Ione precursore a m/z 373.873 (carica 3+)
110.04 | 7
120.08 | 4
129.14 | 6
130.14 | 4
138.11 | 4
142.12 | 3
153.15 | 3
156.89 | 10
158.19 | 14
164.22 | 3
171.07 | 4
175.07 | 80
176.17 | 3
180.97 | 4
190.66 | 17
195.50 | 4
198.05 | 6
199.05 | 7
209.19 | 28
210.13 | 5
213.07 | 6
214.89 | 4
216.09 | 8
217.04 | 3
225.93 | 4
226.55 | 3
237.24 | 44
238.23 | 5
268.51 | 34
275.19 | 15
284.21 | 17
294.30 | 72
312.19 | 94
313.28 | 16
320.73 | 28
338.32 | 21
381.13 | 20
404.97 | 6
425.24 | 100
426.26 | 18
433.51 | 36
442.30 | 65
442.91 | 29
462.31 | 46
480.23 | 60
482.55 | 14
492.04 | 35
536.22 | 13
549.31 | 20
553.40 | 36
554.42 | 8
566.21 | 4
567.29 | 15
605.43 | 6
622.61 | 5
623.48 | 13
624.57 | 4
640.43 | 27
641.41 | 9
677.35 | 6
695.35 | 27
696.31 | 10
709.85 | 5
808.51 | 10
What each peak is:
y1 +R: 175.07
y2 +H: 312.19
y3 +I: 425.24
y4 +Q: 553.40
y5 +S: 640.43
y5 2+: 320.73
y8 2+ +GSV: 442.30
y9 2+ +V: 492.04
b2 +HV: 237.24
b3 +G: 294.30
b4 +S: 381.13
b5 +V: 480.23
b6 +S: 567.29
b6 2+: 284.21
b7 +Q: 695.35
b8 +I: 808.51
y1-NH3: 158.19
y4-NH3: 536.22
b6-H2O: 549.31
b6-H2O 2+: 275.19
b7-H2O: 677.35
a2: 209.19
y3 isotope: 426.26
y4 isotope: 554.42
y5 isotope: 641.41
b7 isotope: 696.31
Suggested sequence: HVGSVSQIHR
Conf.: very high, 99%
PTMs: none
Molecular formula: C47H78N18O14
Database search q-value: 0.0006
Source protein: Chemotaxis protein CheV (cheV, P37599)
Location: 100-109
Taxon: Bacillus subtilis
Neutral mass: 1118.597 Da
Termini: one end was not made by the enzyme

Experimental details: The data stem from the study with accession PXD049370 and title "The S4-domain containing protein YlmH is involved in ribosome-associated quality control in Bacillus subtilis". Organism(s): Bacillus subtilis subsp. subtilis str. 168. The study looks for new ribosome rescue factors in Bacillus subtilis and identifies YlmH as a ribosome-associated quality control factor. Proteomics of anti-FLAG pull-downs (YlmH-FLAG, other tagged proteins and an untagged control) confirmed that YlmH co-purifies with 50S ribosomal subunit proteins. Recorded for this sample: strain: 168; material: cells; medium: LB; extract: anti-FLAG affinity pull-down, in-gel tryptic digest. enzyme=trypsin. Mass spectrometer used: Q Exactive Plus. The fragment scans are low resolution (about ±0.5 m/z).